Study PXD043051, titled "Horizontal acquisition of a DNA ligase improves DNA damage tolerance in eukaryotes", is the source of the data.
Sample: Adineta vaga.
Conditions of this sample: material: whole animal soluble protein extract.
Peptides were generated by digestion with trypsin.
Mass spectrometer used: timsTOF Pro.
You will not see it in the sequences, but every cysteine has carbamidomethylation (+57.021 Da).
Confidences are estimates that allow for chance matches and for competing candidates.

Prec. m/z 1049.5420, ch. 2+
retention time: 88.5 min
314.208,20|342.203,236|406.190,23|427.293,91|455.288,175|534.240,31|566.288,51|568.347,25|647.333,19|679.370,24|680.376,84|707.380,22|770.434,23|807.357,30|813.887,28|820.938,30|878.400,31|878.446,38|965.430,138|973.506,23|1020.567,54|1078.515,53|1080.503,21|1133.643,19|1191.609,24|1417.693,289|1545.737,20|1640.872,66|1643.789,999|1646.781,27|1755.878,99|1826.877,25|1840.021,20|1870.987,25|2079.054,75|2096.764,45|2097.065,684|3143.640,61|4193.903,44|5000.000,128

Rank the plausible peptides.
{"LDLIPEPEIISACLQACR": "very strong"}

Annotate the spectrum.
406.190	y3
534.240	y4
647.333	y5
807.357	y6
878.400	y7
965.430	y8
1078.515	y9
1191.609	y10
1417.693	y12
1643.789	y14
342.203	b3
455.288	b4
1020.567	b9
1133.643	b10
813.887	y14-NH3++
314.208	a3
427.293	a4
679.370	internal PEPEII

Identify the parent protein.
Cytochrome c oxidase subunit 5A, mitochondrial (B3G4T6), residues 73 to 90; the same sequence is also encoded elsewhere (other genes: 11).

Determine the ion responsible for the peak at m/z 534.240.
m/z 534.240 is identified as y4, representing the last 4 residues (QACR), charge 1+.

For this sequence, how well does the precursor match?
Referenced to the computed m/z of 1049.5372, the error is +4.6 ppm.